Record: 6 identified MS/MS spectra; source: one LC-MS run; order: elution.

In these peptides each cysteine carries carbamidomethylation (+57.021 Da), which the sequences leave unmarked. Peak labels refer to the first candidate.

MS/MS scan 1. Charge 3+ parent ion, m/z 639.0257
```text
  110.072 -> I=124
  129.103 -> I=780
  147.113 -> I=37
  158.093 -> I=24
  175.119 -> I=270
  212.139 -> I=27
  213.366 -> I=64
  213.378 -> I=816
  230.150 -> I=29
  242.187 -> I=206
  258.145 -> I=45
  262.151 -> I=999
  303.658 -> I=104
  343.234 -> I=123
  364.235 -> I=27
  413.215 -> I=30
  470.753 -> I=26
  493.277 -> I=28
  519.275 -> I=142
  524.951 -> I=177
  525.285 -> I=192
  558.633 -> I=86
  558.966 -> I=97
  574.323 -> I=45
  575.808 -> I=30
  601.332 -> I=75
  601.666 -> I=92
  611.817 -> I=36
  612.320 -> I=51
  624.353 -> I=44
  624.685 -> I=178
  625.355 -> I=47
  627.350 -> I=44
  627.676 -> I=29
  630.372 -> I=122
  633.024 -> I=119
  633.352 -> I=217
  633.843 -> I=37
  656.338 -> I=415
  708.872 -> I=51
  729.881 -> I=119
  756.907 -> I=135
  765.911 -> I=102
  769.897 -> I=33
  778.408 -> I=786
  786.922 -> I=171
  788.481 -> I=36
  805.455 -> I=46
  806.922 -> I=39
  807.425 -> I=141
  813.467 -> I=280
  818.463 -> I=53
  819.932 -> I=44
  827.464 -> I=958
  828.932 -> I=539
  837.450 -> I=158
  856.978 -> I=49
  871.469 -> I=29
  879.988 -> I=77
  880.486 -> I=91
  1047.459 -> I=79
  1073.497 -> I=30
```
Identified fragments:
262.151  y2
827.464  b15++
778.408  y14-NH3++
828.932  y15-NH3++
656.338  y6
175.119  y1
633.352  precursor-NH3+++
242.187  b2
525.285  y14+++ iso1
524.951  y14+++
786.922  y14++
837.450  y15++
343.234  b3
630.372  b11++
729.881  y13-NH3++
633.024  precursor-H2O+++
558.966  y15+++ iso1
601.666  y16+++ iso1
558.633  y15+++
601.332  y16+++
818.463  b15-H2O++
612.320  y11++ iso1
611.817  y11++
230.150  KT internal
212.139  KT-H2O internal
470.753  y8++
158.093  y1-NH3
Putative peptide: LKTPPRPQGQRPAPESR (confidence 90%)

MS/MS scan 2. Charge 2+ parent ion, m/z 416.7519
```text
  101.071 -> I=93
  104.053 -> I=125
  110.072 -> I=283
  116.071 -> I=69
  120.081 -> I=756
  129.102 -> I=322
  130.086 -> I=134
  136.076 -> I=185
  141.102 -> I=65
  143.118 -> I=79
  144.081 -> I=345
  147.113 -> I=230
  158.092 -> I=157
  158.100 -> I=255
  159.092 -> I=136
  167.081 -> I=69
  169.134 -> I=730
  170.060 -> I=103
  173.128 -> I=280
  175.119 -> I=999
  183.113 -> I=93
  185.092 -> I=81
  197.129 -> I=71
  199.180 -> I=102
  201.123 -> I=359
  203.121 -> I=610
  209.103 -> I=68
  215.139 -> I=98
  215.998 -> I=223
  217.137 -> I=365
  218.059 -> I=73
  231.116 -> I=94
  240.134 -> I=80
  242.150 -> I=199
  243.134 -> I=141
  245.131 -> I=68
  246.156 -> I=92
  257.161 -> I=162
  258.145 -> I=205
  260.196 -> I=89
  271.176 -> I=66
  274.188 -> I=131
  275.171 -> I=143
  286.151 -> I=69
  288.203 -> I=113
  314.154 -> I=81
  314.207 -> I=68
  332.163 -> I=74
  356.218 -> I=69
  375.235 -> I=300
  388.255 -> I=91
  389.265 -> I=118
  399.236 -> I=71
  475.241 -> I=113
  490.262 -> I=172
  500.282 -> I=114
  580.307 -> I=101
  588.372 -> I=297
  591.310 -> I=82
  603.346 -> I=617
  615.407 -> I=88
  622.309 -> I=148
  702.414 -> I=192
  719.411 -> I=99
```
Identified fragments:
217.137  a2
129.102  y1-H2O
588.372  y5
147.113  y1
258.145  y2-NH3
257.161  y2-H2O
275.171  y2
130.086  y1-NH3
104.053  immonium M
719.411  y6
101.071  immonium Q
388.255  y3
314.154  b3-H2O
332.163  b3
245.131  b2
Putative peptide: LMSLIQK (confidence 99%)

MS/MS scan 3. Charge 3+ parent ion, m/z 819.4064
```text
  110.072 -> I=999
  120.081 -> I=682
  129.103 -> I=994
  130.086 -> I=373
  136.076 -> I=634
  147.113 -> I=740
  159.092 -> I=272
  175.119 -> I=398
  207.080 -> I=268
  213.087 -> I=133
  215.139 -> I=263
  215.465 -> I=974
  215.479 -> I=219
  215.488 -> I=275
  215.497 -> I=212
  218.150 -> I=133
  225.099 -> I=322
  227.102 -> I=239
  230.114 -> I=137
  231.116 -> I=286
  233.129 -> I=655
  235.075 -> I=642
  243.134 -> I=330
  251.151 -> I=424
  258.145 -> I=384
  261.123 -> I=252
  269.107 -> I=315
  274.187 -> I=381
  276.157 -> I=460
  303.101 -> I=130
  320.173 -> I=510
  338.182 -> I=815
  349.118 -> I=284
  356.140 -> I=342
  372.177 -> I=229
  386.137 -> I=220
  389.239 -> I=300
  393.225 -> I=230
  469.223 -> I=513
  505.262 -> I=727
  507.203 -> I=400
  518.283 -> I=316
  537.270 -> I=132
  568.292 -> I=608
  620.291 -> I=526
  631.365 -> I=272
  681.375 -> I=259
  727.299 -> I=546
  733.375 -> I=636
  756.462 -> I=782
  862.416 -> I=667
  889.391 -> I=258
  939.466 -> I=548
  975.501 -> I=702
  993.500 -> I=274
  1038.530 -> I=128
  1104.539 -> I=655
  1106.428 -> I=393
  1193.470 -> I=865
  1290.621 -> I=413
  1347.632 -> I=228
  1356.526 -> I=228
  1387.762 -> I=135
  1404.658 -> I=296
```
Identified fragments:
110.072  immonium H
129.103  y1-H2O
338.182  b3
147.113  y1
120.081  immonium F
568.292  b5
939.466  b8
469.223  b4
320.173  b3-H2O
276.157  y2
258.145  y2-H2O
130.086  y1-NH3
356.140  SHM internal
518.283  y4
389.239  y3
993.500  y8-NH3
631.365  y5
681.375  b6
372.177  IEE internal
1038.530  b9
Putative peptide: ISHMVIEEVNFM(+15.99)QNHLEIEK (confidence 99%)

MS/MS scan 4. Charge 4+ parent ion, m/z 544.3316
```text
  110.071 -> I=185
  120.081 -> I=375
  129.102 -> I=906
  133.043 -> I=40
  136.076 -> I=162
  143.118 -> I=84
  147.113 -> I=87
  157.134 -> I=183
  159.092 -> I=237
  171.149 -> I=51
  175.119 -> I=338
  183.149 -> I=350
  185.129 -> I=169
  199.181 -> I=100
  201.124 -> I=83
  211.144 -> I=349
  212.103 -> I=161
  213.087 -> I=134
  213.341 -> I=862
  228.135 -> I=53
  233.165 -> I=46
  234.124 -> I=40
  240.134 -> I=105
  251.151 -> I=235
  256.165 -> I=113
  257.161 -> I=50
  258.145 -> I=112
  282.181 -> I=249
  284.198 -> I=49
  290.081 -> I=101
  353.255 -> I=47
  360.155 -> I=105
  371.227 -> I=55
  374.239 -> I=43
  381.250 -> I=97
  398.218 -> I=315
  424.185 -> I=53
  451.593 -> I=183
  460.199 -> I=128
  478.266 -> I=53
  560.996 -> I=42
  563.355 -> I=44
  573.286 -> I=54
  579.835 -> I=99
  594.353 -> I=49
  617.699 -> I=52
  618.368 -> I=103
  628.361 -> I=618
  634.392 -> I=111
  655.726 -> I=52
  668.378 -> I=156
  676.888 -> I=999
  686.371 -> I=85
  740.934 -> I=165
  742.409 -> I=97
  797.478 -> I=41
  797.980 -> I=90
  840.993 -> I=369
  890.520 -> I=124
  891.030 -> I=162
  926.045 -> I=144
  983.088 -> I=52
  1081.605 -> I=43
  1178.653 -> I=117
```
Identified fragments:
676.888  y11++
628.361  y10++
120.081  immonium F
840.993  y14++
183.149  a2
211.144  b2
175.119  y1
282.181  PLA internal
451.593  y11+++
157.134  LA-CO internal
185.129  LA internal
740.934  y12++
668.378  y11-NH3++
926.045  y16++
890.520  y15++
258.145  AVS internal
240.134  AVS-H2O internal
579.835  y9++
742.409  y6
381.250  PLAV internal
201.124  SL internal
371.227  LAVS internal
617.699  y16+++
284.198  LAV internal
563.355  b6-H2O
560.996  y14+++
797.478  y13++
Putative peptide: LPLAVSLKPPFLRPELLDR (confidence 99%)

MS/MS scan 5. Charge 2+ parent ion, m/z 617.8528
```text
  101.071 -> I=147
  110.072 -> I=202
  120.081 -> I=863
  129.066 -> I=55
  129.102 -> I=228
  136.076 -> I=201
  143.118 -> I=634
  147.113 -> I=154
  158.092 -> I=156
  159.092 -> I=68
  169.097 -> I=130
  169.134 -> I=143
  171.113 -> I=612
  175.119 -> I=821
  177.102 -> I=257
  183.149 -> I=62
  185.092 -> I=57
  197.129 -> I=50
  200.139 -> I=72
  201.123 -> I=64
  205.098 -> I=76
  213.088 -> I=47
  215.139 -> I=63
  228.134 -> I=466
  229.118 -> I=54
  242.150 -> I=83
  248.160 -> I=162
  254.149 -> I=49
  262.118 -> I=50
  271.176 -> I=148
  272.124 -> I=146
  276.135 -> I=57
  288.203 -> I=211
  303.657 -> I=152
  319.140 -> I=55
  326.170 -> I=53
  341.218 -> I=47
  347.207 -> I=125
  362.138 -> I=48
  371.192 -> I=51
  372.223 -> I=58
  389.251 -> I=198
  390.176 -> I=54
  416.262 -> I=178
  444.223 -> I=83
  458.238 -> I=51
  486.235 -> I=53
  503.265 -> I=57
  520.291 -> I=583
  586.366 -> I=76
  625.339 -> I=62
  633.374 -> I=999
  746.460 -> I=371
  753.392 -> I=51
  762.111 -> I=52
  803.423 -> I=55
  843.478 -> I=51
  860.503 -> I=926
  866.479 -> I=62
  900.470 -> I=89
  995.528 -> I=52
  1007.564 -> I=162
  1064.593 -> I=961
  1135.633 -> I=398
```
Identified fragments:
633.374  y5
1064.593  y9
860.503  y7
120.081  immonium F
175.119  y1
143.118  a2
171.113  b2
520.291  y4
228.134  b3
1135.633  y10
746.460  y6
177.102  GF-CO internal
288.203  y2
389.251  y3
1007.564  y8
158.092  y1-NH3
271.176  y2-NH3
101.071  AG-CO internal
205.098  GF internal
200.139  a3
215.139  TL internal
372.223  y3-NH3
276.135  AGF internal
503.265  y4-NH3
129.066  AG internal
319.140  GFN internal
390.176  AGFN internal
843.478  y7-NH3
262.118  FN internal
197.129  TL-H2O internal
341.218  NLL internal
Putative peptide: VAGFNLLMTLR (confidence 99%)

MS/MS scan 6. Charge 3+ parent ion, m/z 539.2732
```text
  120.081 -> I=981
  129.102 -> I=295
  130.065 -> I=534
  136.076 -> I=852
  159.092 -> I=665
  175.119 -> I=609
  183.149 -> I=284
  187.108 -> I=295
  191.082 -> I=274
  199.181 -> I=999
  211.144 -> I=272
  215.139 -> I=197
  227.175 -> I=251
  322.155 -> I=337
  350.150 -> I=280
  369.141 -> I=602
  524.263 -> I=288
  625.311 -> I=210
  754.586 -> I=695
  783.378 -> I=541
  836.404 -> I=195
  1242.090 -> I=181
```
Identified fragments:
199.181  a2
136.076  immonium Y
159.092  immonium W
175.119  y1
783.378  y6
322.155  YW-CO internal
524.263  y3
350.150  YW internal
227.175  b2
625.311  y4
836.404  y7-H2O
Putative peptide: LLYWWAGTTWYR (confidence 90%)

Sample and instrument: Antibody cross-linked to CNBr-activated Sepharose 4B, pull-down from membrane or nuclear extracts; target band excised from Coomassie-stained SDS-PAGE, in-gel digested; LC-MS/MS on Q Exactive or LTQ Orbitrap Velos. The sample: material: SDS-PAGE gel band of immunoprecipitate; treatment: immunoprecipitation with monoclonal antibody; extract: antibody pull-down, in-gel digest. Proteins were cut into peptides with trypsin. Fragmentation mode: HCD.